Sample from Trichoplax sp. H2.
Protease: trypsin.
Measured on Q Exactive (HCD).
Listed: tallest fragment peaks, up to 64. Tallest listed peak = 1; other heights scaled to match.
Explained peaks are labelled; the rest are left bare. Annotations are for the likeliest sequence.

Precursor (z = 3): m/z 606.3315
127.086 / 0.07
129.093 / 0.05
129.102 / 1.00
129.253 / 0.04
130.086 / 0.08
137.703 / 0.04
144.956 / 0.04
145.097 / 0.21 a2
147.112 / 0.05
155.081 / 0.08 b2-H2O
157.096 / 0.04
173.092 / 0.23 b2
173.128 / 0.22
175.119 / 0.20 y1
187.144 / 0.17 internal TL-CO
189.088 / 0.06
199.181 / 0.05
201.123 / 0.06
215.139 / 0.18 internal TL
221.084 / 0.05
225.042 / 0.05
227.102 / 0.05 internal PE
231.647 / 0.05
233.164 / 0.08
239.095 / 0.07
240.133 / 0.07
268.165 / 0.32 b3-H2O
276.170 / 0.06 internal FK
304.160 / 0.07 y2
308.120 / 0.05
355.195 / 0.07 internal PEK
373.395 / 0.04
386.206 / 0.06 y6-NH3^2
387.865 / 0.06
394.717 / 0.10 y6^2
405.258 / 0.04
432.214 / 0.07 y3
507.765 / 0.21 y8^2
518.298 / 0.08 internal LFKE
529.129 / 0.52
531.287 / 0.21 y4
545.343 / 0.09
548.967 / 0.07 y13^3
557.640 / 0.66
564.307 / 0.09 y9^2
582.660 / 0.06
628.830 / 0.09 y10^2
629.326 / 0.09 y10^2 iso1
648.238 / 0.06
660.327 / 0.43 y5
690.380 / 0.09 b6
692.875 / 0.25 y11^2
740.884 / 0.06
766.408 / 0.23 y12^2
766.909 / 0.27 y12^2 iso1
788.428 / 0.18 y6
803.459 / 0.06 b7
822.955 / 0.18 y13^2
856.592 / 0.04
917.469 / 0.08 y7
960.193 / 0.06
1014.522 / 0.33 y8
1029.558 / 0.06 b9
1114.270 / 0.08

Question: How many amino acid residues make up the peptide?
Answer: 15 residues long.

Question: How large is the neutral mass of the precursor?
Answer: 1815.973 Da, i.e. (m/z − 1.00728) × 3.

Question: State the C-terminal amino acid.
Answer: R (arginine).

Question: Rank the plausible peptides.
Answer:
#1 ATLFKELPEKEVQER, probability 0.99